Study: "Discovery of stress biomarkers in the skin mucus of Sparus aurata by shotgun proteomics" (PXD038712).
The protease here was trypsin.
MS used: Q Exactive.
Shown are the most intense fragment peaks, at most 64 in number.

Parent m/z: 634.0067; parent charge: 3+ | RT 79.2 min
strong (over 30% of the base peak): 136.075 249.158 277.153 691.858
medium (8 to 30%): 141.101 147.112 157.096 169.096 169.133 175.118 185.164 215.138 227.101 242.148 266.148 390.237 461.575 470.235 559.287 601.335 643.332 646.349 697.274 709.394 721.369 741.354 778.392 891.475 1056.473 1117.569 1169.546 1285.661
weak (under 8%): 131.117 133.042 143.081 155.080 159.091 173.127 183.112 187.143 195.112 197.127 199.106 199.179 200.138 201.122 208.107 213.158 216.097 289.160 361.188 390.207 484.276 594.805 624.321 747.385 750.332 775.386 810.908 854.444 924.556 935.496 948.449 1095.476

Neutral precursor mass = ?
Using (m/z − 1.00728) × 3, the mass is 1898.998 Da.

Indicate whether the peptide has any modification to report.
None.

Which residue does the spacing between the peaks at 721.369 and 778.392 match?
A difference of 57.023 is observed; it matches glycine (G), residue mass 57.021.

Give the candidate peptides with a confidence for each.
LYIQPPAPELGPPHSQR [99%]

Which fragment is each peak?
175.12: y1
390.21: y3
624.32: y5
721.37: y6
361.19: y6++
778.39: y7
891.48: y8
1117.57: y10
559.29: y10++
594.81: y11++
1285.66: y12
643.33: y12++
691.86: y13++
277.15: b2
390.24: b3
747.39: b14-NH3++
854.44: b16-H2O++
249.16: a2
141.10: int PA-CO
155.08: int GP
169.10: int PA
195.11: int PP
199.11: int PE-CO
216.10: int SQ
227.10: int PE
242.15: int IQ
266.15: int PPA
136.08: immonium Y

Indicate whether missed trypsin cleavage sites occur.
It has none.

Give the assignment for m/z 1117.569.
m/z 1117.569 is identified as y10, representing the last 10 residues (PELGPPHSQR), charge 1+.

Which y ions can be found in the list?
y1, y3, y5, y6, y7, y8, y10, y11, y12 and y13.

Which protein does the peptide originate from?
Translocated promoter region, nuclear basket protein (TPR, A0A671VJL2), residues 1884 to 1900.